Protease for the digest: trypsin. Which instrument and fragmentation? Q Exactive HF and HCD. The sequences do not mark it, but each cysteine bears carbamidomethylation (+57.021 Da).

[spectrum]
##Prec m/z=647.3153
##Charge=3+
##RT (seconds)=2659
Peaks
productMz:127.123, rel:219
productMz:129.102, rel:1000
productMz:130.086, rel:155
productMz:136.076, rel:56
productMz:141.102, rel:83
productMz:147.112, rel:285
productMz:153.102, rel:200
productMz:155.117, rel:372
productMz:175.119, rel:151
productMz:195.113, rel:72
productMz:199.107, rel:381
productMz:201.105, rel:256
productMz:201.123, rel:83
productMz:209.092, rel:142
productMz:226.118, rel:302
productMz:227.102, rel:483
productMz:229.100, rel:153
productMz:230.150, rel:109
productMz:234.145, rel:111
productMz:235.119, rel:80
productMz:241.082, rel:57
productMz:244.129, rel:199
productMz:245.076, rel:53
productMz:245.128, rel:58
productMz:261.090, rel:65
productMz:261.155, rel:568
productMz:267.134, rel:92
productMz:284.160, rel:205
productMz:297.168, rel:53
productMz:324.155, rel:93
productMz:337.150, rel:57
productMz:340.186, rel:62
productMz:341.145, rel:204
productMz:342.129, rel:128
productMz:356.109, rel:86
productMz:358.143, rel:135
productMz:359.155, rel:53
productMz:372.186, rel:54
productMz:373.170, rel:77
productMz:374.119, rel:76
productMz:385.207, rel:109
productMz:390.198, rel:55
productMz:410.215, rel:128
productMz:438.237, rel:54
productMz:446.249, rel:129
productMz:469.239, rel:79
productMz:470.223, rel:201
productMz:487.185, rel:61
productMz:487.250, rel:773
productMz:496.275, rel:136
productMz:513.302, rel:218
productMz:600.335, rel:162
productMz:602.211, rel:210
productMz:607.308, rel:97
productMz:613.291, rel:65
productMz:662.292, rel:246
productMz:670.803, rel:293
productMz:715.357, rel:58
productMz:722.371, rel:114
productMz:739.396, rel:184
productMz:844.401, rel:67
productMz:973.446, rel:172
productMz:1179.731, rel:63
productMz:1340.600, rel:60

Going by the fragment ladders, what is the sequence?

The precursor, m/z 647.3153 with charge state 3+, has neutral mass 1938.924 Da.

y ions: C-terminus first, starting mass water plus a proton (19.018):
y1 147.112: +128.094 = K
y2 261.155: +114.043 = N
y3 390.198: +129.043 = E
y4 487.250: +97.052 = P
y5 600.335: +113.085 = L/I
y6 715.357: +115.022 = D
y7 844.401: +129.044 = E
y8 973.446: +129.045 = E
End of the y ladder to MH+: 966.49 = an unassigned stretch

Beginning at a proton (1.007), read the b ions from the N-terminus:
b1 155.117: +154.110 = K with the terminal +26.02
b2 284.160: +129.043 = E
b3 385.207: +101.047 = T
b4 513.302: +128.095 = K
b6 739.396: +226.094 = a gap consistent with E + P
b ion 1340.600: +601.204 = an unassigned stretch

Joining the ladders at b 739.396 and y 973.446: 228.10 = a gap consistent with D + L/I, or E + V, or M + P, or N + N

Together the steps give (+26.02)-KETK[gap 226.094][gap 228.10]EEDLPENK, with each open stretch written as its mass. I and L are not distinguished.

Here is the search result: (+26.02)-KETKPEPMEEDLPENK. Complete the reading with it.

PE accounts for the 226.094 gap (calc. 226.095).
PM accounts for the 228.10 gap (calc. 228.093).
The peptide's calculated mass is 1938.924 Da.

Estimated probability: 90%
Identified fragments: 129.102 y1-H2O, 487.250 y4, 261.155 y2, 227.102 internal PE, 199.107 internal PE-CO, 155.117 b1, 670.803 b11++, 147.112 y1, 201.105 internal PM-CO, 662.292 b11-NH3++, 127.123 a1, 513.302 b4, 602.211 internal PMEED, 284.160 b2, 341.145 internal PEN, 470.223 y4-NH3, 244.129 y4++, 739.396 b6, 973.446 y8, 600.335 y5, 130.086 y1-NH3, 229.100 internal PM, 209.092 internal PE-H2O, 496.275 b4-NH3, 358.143 internal EPM, 410.215 b7-NH3++, 722.371 b6-NH3, 230.150 internal TK, 385.207 b3, 324.155 internal PEP, 267.134 b2-NH3, 356.109 internal EED-H2O, 469.239 y4-H2O, 373.170 y3-NH3, 374.119 internal EED, 844.401 y7, 613.291 b10++, 261.090 internal ME, 340.186 internal LPE, 487.185 internal EPME, 1340.600 b11, 715.357 y6, 390.198 y3, 372.186 y3-H2O, 245.076 internal ED, 297.168 b5-NH3++